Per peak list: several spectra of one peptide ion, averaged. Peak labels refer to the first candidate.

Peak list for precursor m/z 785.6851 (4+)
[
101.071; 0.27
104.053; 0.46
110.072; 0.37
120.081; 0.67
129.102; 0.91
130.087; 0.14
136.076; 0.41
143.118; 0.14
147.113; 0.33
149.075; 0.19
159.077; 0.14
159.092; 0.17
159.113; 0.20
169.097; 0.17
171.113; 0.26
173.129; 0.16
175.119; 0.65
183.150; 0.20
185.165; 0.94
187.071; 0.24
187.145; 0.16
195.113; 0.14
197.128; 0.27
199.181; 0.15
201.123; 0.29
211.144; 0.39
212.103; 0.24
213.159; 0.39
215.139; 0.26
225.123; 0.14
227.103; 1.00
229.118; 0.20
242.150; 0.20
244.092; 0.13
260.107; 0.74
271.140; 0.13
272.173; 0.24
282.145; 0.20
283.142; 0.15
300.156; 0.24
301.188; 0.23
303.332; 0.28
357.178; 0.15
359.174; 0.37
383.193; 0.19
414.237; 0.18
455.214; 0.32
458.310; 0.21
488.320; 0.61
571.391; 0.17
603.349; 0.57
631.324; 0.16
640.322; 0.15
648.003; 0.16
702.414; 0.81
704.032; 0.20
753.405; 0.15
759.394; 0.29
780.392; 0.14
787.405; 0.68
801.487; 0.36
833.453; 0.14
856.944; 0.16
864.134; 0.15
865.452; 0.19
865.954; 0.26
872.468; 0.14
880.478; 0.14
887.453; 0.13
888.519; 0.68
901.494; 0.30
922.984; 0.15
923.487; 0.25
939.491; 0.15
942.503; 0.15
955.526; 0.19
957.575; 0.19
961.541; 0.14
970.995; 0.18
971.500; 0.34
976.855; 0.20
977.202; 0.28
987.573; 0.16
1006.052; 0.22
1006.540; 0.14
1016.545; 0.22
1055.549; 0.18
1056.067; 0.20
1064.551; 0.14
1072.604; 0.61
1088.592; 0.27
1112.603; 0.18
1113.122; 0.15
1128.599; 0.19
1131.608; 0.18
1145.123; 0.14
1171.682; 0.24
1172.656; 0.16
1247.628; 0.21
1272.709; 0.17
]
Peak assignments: 104.05: imm. M | 120.08: imm. F | 175.12: y1 | 185.17: a2 | 213.16: b2 | 414.24: int LN(deam)GK | 455.21: int PELN(deam) | 488.32: y4 | 603.35: y5 | 640.32: int PELN(deam)GK | 648.00: b18 3+ | 702.41: y6 | 780.39: b22 3+ | 801.49: y7 | 872.47: b16 2+ | 888.52: y8 | 971.50: b18 2+ | 987.57: y9
What it could be:
  VLPELN(deam)GKLTGM(ox)AFRVPTPNVSVVDLTVR - 60%
  VLPELNGKLTGM(ox)AFRVPTPN(deam)VSVVDLTVR - 30%
Taxon: Escherichia coli

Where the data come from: Sample source (organism): Escherichia coli. MS2 fragmentation method: HCD.